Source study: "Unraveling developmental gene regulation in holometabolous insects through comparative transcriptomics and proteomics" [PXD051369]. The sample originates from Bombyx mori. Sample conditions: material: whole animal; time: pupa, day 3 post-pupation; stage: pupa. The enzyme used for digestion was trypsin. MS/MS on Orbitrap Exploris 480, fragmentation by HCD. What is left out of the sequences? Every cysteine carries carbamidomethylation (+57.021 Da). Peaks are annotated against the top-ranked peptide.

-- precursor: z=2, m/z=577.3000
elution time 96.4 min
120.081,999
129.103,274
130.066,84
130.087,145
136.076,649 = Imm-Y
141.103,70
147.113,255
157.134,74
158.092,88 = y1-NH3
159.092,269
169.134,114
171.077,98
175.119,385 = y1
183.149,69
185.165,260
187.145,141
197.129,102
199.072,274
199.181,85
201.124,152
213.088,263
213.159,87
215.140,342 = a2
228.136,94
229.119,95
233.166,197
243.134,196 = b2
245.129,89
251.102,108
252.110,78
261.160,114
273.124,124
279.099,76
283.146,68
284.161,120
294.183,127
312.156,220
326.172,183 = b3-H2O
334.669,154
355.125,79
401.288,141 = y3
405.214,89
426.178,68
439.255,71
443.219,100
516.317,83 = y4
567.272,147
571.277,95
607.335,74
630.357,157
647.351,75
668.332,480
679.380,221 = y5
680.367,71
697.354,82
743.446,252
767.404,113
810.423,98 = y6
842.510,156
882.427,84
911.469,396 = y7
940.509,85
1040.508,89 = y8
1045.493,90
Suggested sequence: LETMYDLLR [0.99]
Modifications: none | Elemental formula: C51H84N12O16S | Calculated monoisotopic mass: 1152.5849 Da | Explained intensity: 27% | Cleavages seen: 7 of 8 | Neutral mass: 1152.585 Da